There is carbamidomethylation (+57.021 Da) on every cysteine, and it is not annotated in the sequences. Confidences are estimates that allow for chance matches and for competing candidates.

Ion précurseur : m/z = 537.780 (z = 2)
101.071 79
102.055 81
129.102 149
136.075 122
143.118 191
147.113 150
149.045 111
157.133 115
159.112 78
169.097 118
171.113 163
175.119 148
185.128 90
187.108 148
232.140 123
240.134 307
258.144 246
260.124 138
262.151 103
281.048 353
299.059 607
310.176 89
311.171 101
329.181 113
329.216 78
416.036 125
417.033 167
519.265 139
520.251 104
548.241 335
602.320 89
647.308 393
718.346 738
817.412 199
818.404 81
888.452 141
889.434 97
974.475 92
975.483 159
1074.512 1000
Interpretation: VSAVAVSNDGR - 99%
Elemental formula: C43H75N15O17
Explained intensity: 41%
Precursor neutral mass: 1073.545 Da
Residues the ladder does not order: S7-D9
Peaks accounted for:
- a2+, 159.112
- b2-H2O+, 169.097
- y1+, 175.119
- b2+, 187.108
- y2+, 232.140
- b3-H2O+, 240.134
- b3+, 258.144
- internal SAVA, 329.181
- y5+, 548.241
- y6+, 647.308
- y7+, 718.346
- y8+, 817.412
- y9+, 888.452
- y10+, 975.483

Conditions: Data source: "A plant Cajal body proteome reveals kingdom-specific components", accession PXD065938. The sample derives from Nicotiana benthamiana. Sample conditions: material: leaf nuclear fractions and isolated Cajal bodies; extract: fluorescence-activated sorted nuclei and particles, crosslink reversed; method: label-free, Orbitrap Exploris 480, top20 HCD; pooled peak list. The digestion used trypsin. The peak lists were processed by MaxQuant, which moves fragments of known charge to their 1+ m/z.